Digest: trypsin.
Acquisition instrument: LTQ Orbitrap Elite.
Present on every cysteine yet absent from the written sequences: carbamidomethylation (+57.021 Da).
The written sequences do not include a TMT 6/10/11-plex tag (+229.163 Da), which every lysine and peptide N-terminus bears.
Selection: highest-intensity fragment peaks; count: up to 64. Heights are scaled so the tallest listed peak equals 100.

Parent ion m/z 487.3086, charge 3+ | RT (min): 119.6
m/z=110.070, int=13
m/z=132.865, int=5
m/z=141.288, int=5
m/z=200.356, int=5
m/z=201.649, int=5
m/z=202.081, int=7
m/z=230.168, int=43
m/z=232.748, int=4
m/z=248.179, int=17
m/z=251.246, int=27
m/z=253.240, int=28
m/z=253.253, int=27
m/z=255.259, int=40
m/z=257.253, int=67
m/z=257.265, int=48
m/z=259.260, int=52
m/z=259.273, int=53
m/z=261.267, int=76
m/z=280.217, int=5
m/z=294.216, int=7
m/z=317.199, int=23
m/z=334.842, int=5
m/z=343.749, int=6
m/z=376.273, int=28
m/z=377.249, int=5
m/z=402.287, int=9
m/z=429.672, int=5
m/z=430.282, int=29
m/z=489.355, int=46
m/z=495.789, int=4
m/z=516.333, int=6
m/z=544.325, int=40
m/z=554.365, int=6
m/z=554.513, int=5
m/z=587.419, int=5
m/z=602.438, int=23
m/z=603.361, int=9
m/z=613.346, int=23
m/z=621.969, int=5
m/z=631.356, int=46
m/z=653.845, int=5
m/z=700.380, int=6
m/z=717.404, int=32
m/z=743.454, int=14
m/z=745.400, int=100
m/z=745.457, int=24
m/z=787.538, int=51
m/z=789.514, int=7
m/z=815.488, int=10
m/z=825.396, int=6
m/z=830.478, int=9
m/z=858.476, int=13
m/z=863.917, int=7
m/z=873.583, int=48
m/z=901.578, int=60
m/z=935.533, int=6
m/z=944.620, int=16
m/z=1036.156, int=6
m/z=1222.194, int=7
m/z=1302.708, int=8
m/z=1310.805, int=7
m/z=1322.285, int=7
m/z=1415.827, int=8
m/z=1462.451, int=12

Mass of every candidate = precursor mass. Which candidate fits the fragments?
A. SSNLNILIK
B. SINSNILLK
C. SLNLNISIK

Answer: B (SINSNILLK).

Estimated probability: 99%
Peak labels:
  745.400 b5
  631.356 b4
  489.355 y2
  230.168 tag ion
  544.325 b3
  717.404 a5
  430.282 b2
  376.273 y1
  613.346 b4-H2O
  602.438 y3
  317.199 b1
  858.476 b6
  402.287 a2
  603.361 a4
  516.333 a3